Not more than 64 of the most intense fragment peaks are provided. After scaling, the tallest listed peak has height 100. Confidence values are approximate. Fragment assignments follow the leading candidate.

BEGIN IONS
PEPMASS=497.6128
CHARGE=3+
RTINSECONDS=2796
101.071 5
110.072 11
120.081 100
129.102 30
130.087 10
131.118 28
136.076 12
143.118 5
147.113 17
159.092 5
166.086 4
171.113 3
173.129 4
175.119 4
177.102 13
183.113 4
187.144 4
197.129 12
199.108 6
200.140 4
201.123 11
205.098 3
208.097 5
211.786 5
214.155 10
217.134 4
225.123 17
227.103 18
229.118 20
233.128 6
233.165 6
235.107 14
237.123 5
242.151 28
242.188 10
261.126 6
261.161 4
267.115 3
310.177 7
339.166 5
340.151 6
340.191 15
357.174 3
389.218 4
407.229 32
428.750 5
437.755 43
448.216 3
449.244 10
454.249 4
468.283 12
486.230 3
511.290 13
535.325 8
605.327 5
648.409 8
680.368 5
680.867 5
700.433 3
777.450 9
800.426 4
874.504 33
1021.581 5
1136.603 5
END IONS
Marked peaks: 147.113 y1 +K | 310.177 y2 +Y | 407.229 y3 +P | 535.325 y4 +K | 648.409 y5 +L | 777.450 y6 +E | 874.504 y7 +P | 437.755 y7++ | 1021.581 y8 +F | 511.290 y8++ | 1136.603 y9 +D | 242.151 b2 +IQ | 129.102 y1-H2O | 130.087 y1-NH3 | 389.218 y3-H2O | 428.750 y7-H2O++ | 680.368 y11-H2O++ | 680.867 y11-NH3++ | 225.123 b2-NH3 | 214.155 a2 | 199.108 PE-CO internal | 201.123 LD-CO internal | 227.103 PE internal | 229.118 LD internal | 233.128 PY-CO internal | 242.188 LK internal | 261.126 PY internal | 468.283 PELK internal | 101.071 immonium Q | 120.081 immonium F | 136.076 immonium Y
Call: IQLDFPELKPYK [99%]
Modified residues: none | Elemental formula: C72H111N15O19 | Calculated mass: 1489.8181 Da | Mass error: -1.0 ppm | Explained intensity: 70% | Bonds covered: 10 of 11 | Protein match: Fatty acid synthase subunit alpha (FAS2, P19097) | Location: 988-999 | Organism: Saccharomyces cerevisiae | Observed mass: 1489.817 Da | Order not fixed by the main ion series: I1-Q2

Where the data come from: The sample derives from Saccharomyces cerevisiae. Sample details: material: affinity-purified protein complexes from cell lysate; medium: YPD rich medium; time: grown to OD600 1.0; extract: anti-FLAG or IgG bead affinity purification, on-bead trypsin digest. Protein cleavage by trypsin. The spectra come from Q Exactive HF, and fragmentation was by HCD.